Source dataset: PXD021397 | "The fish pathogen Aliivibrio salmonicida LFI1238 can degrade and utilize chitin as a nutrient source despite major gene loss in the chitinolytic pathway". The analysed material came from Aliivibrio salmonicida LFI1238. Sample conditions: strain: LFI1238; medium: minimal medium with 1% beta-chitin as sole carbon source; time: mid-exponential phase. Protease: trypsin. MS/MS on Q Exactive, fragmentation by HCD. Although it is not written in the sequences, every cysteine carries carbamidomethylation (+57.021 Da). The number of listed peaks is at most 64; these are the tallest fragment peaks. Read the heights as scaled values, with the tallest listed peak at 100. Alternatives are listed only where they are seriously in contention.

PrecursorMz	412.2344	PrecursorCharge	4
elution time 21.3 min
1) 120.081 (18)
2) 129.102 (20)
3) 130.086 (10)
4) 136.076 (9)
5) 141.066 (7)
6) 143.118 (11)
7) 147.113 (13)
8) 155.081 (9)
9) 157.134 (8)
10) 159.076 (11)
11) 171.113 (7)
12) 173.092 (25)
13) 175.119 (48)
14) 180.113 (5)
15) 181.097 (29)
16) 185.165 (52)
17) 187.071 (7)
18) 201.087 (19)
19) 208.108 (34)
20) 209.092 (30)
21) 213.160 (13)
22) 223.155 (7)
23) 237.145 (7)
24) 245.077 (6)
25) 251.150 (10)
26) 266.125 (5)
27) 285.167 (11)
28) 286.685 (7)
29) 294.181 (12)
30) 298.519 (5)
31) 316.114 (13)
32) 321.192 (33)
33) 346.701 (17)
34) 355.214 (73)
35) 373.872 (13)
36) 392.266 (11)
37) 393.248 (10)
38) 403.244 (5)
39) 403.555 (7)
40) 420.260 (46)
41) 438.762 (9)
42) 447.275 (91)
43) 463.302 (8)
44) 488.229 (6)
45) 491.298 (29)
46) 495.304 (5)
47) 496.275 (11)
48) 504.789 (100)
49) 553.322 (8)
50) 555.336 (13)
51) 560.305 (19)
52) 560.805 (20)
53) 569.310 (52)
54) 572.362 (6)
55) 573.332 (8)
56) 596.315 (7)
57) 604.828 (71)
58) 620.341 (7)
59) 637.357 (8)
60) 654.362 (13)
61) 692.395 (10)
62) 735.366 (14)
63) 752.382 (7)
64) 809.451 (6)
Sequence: unassigned
Precursor neutral mass: 1644.908 Da